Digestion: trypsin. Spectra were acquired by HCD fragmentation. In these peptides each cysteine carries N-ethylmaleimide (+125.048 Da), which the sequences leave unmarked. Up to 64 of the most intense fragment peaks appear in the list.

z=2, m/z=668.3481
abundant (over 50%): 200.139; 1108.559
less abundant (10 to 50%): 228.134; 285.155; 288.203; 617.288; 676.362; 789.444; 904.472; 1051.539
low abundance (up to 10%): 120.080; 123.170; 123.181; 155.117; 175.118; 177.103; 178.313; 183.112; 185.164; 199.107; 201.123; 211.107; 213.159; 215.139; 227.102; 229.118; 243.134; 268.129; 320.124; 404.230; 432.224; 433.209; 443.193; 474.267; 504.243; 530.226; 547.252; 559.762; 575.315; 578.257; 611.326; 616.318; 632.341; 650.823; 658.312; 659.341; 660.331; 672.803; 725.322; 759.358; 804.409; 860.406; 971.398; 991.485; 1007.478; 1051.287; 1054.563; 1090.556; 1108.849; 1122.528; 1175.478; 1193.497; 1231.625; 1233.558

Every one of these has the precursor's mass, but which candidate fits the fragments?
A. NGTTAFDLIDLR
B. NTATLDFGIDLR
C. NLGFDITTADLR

C.

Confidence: secure
Assignments:
120.080,F immonium
175.118,y1
200.139,a2
201.123,internal DI-CO
211.107,b2-NH3
215.139,internal IT
228.134,b2
229.118,internal DI
268.129,b3-NH3
285.155,b3
288.203,y2
320.124,internal GFD
404.230,a4
432.224,b4
433.209,internal LGFD
474.267,y4
530.226,b5-NH3
547.252,b5
575.315,y5
611.326,y11++
632.341,a6
659.341,prec-H2O++
660.331,b6
676.362,y6
789.444,y7
904.472,y8
1051.539,y9
1090.556,y10-H2O
1108.559,y10